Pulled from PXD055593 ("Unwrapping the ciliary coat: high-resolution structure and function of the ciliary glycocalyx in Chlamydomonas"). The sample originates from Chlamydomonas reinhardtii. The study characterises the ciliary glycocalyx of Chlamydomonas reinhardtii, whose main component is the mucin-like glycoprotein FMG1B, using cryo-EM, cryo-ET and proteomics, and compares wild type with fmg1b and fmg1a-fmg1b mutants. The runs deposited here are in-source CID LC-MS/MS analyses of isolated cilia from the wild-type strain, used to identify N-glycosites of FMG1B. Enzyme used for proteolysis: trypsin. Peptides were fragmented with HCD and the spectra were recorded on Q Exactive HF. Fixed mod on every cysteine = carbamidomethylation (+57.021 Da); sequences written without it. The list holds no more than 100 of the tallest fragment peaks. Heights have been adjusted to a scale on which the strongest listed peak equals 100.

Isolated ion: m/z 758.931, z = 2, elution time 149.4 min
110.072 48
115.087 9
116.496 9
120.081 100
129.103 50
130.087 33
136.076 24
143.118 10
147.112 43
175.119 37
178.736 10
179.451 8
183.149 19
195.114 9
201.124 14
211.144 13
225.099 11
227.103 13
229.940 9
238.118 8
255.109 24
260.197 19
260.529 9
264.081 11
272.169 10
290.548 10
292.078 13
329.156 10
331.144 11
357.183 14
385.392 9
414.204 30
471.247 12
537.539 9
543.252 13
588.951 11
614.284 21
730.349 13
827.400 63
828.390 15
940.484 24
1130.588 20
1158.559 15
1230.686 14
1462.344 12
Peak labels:
ion	m/z
imm. F	120.081
b8	827.400
y1-H2O	129.103
y1	147.112
y1-NH3	130.087
b8++	414.204
b9	940.484
b6	614.284
y2	260.197
b7++	357.183
b5	543.252
b3	329.156
Proposed peptide: RGDVDAVNIFAVLK
Confidence: 99%
Modifications: none; Monoisotopic mass: 1515.8409 Da; Matched intensity: 47%; Bond coverage: 8 of 13; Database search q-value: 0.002; From protein: Nudix hydrolase domain-containing protein (CHLRE_16g658075v5, A0A2K3CTD0); Position in protein: 62-75